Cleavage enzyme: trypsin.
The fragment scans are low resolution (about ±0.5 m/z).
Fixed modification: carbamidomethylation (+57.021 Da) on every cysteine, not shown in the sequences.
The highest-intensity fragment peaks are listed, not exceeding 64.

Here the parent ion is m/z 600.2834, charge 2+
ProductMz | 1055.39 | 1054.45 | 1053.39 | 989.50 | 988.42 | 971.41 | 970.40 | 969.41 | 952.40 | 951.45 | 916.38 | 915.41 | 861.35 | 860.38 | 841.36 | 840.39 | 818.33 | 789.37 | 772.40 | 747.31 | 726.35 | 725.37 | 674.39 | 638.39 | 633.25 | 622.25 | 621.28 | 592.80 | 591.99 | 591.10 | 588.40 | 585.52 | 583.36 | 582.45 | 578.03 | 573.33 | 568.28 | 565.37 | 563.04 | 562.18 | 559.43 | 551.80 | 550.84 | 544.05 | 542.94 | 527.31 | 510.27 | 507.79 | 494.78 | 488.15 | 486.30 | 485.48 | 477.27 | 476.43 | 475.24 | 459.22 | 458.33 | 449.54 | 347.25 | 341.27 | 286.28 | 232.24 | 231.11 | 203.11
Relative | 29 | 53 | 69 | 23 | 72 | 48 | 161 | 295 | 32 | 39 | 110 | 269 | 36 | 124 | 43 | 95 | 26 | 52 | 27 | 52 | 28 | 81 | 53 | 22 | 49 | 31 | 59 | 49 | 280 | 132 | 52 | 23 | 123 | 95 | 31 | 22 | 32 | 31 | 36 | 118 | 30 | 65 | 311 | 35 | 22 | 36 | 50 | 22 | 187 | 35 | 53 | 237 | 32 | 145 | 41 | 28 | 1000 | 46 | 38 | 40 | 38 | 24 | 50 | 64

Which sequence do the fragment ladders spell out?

Charge 2+ and m/z 600.2834 put the neutral mass of the precursor at 1198.552 Da.

y-ion series, C-terminus onward, starting at 19.018 (water plus a proton):
y? 347.25: +328.23 = a gap of unknown composition
y? 510.27: +163.02 = Y
y? 638.39: +128.12 = K/Q
y? 725.37: +86.98 = S
y? 840.39: +115.02 = D
y? 969.41: +129.02 = E
From the last y ion up to MH+: 230.15 = possibly D + D, or E + T, or M + V (order not shown)

The b ions, taken from the N-terminus, build up from a proton (1.007):
b2 231.11: +230.10 = possibly D + D, or E + T, or M + V (order not shown)
b4 475.24: +244.13 = possibly D + E, or F + P, or L/I + M, or M(+15.99) + P (order not shown)
b5 562.18: +86.94 = S
b? 1053.39: +491.21 = a gap of unknown composition
Between the last b ion and the whole peptide (MH+ - H2O): 128.16 = K/Q

Joining the ladders at b 1053.39 and y 347.25: 200.07 = possibly A + E, or L/I + S, or T + V (order not shown)

Combined: <230.10>EDS(K/Q)Y<200.07>(K/Q). These steps give only the mass of each gap.

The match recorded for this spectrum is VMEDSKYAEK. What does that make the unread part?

230.10 Da is VM, whose residues add up to 230.109.
200.07 Da is AE, whose residues add up to 200.080.
Peptide mass: 1198.554 Da (calculated).

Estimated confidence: 99%
Fragment annotation:
203.11 a2
231.11 b2
347.25 y3
475.24 b4
476.43 y8-H2O++
485.48 y8++
510.27 y4
550.84 y9++
562.18 b5
563.04 b5 isotope
591.10 parent-H2O++
621.28 y5-NH3
622.25 y5-NH3 isotope
638.39 y5
725.37 y6
726.35 y6 isotope
840.39 y7
841.36 y7 isotope
951.45 y8-H2O
969.41 y8
970.40 y8 isotope
1053.39 b9
1054.45 b9 isotope